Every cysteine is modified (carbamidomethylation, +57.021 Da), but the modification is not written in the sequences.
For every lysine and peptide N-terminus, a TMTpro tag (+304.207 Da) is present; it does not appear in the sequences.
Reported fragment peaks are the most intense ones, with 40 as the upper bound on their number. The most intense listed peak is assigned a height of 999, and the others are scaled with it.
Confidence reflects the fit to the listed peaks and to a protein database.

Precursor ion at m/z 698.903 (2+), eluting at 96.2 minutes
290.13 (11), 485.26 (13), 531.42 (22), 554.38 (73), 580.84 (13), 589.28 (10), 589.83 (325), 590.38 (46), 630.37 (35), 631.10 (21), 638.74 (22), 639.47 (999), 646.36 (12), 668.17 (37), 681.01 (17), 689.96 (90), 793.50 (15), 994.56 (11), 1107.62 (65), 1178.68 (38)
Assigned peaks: y3 at 290.13; b2 at 531.42; b3 at 646.36; parent-H2O^2 at 689.96; b4 at 793.50; b7 at 994.56; b8 at 1107.62; b9 at 1178.68
Interpretation: LIDFGSGIAVT
Confidence: probable
Formula: C58[13C]7H106N12[15N]2O19
Monoisotopic mass: 1395.7934 Da
Bonds covered: 6 of 10
Precursor neutral mass: 1395.791 Da
Cleavage: one end was not made by the enzyme

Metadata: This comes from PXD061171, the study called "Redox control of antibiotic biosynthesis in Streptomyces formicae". The sample analysed here came from Streptomyces formicae. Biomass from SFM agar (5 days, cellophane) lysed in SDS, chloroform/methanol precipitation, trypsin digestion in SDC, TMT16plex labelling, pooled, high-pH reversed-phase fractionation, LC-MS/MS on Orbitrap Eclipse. Proteolytic enzyme: trypsin. Peptides were fragmented with CID and the spectra were recorded on Orbitrap Eclipse. Fragment tolerance: 0.5 m/z.